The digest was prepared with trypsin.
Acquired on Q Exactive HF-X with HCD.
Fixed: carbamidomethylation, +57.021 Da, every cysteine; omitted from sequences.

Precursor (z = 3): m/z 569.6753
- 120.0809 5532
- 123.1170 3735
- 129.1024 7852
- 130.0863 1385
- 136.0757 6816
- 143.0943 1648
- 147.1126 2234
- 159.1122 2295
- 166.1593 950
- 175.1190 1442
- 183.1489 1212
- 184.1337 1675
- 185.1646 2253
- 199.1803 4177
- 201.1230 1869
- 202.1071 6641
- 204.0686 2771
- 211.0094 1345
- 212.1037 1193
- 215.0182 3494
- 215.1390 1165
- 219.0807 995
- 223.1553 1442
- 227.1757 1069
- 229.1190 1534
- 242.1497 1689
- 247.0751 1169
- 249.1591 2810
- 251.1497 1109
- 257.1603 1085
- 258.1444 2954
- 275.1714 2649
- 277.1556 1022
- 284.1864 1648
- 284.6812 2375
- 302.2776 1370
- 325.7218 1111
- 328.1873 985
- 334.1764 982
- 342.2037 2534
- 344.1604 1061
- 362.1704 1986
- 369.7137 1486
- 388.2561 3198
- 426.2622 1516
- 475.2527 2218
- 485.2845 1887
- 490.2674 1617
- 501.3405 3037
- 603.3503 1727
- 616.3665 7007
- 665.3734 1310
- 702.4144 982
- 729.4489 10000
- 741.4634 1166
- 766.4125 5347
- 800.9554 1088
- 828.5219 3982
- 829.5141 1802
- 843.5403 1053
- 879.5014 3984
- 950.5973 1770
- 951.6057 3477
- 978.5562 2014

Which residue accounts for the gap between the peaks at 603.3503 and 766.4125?
The gap equals 163.0622 and corresponds to tyrosine (Y), which has a residue mass of 163.0633.

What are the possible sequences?
LYKPTYLVLDILQK
Estimated confidence: 99%
Close rivals: nothing close

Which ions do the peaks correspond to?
[(147.1126, "y1"), (275.1714, "y2"), (388.2561, "y3"), (501.3405, "y4"), (616.3665, "y5"), (729.4489, "y6"), (828.5219, "y7"), (277.1556, "b2"), (603.3503, "b5"), (766.4125, "b6"), (879.5014, "b7"), (978.5562, "b8"), (129.1024, "y1-H2O"), (130.0863, "y1-NH3"), (257.1603, "y2-H2O"), (258.1444, "y2-NH3"), (249.1591, "a2"), (328.1873, "int VLD"), (342.2037, "int LDI"), (344.1604, "int PTY-H2O"), (362.1704, "int PTY"), (475.2527, "int PTYL"), (490.2674, "int YKPT"), (136.0757, "Y immonium")]

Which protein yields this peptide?
Geranylgeranyl diphosphate reductase, chloroplastic (GGR, D7FRX5), residues 385 to 398.

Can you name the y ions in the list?
y1, y2, y3, y4, y5, y6 and y7.

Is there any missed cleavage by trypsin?
No, none.